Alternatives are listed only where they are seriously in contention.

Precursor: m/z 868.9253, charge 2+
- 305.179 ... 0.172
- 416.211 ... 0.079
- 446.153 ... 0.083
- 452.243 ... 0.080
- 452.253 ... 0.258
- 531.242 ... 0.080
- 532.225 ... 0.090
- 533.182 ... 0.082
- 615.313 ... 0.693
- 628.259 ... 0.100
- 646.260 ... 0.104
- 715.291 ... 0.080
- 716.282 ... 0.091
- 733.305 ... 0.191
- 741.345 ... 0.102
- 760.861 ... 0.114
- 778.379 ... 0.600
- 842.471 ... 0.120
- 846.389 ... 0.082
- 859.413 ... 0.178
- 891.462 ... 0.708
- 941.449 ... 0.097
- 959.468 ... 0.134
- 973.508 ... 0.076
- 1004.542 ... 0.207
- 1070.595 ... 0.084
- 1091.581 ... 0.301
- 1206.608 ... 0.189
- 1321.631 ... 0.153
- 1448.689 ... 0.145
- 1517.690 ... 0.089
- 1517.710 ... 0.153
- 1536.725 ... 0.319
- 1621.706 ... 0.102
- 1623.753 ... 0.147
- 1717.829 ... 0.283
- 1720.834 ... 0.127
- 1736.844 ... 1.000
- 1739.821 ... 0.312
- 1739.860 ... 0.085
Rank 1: LSSQDN[Deamidated]SILYYFTGK
P(correct): 0.99
Molecular formula: C79H117N17O27 | Matched intensity: 73% | Backbone bonds with an ion: 11 of 14 | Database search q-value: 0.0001 | Observed mass: 1735.836 Da
Interpreted peaks: [(1736.844, "prec"), (891.462, "y7"), (615.313, "y5"), (778.379, "y6"), (1536.725, "y13"), (1091.581, "y9"), (452.253, "y4"), (1004.542, "y8"), (733.305, "b7"), (1206.608, "y10"), (305.179, "y3"), (1321.631, "y11"), (1623.753, "y14"), (959.468, "b9"), (646.260, "b6"), (628.259, "b6-18"), (941.449, "b9-18"), (716.282, "b7-17"), (446.153, "internal SQDN[Deamidated]"), (846.389, "b8"), (531.242, "b5"), (715.291, "b7-18"), (416.211, "b4")]

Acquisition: The sample was taken from Chryseobacterium nematophagum. Digestion: trypsin. Spectra from timsTOF HT.